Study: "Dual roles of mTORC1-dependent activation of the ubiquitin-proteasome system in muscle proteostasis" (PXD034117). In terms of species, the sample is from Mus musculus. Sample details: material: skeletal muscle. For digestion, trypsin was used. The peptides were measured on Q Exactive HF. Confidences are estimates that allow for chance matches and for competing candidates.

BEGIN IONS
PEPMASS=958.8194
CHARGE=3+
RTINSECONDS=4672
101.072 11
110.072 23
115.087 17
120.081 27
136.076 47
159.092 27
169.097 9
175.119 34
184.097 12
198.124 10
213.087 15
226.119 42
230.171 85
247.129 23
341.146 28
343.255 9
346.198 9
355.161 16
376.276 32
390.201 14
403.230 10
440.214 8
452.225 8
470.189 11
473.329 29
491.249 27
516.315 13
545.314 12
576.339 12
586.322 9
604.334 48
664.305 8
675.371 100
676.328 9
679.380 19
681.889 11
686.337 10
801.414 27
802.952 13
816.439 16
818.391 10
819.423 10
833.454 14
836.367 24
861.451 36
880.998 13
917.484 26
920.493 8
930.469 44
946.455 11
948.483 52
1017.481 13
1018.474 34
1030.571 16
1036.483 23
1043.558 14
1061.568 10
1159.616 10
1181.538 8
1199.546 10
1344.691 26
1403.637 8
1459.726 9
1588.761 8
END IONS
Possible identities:
1. [TMT6plex]-C[Carbamidomethyl]TLAWSLPQEDGGAEITHYIVER | 99%
Explained intensity: 64%
Protein: Titin (Ttn, A2ASS6)
Residues: 30946-30968
Protein's organism: Mus musculus
Peak labels: imm. Q 101.072 | imm. H 110.072 | imm. Y 136.076 | imm. W 159.092 | y1+ 175.119 | internal PQ-CO 198.124 | internal PQ 226.119 | intact tag 230.171 | internal PQE 355.161 | b1+ 390.201 | y3+ 403.230 | internal PQED 470.189 | b2+ 491.249 | y4+ 516.315 | a3+ 576.339 | b3-H2O+ 586.322 | b3+ 604.334 | b4+ 675.371 | y5+ 679.380 | y6+ 816.439 | a5+ 833.454 | b5+ 861.451 | y7+ 917.484 | a6+ 920.493 | b6-H2O+ 930.469 | b6+ 948.483 | y8+ 1030.571 | b7-H2O+ 1043.558 | b7+ 1061.568 | y9+ 1159.616 | y12+ 1344.691 | y13+ 1459.726 | y14+ 1588.761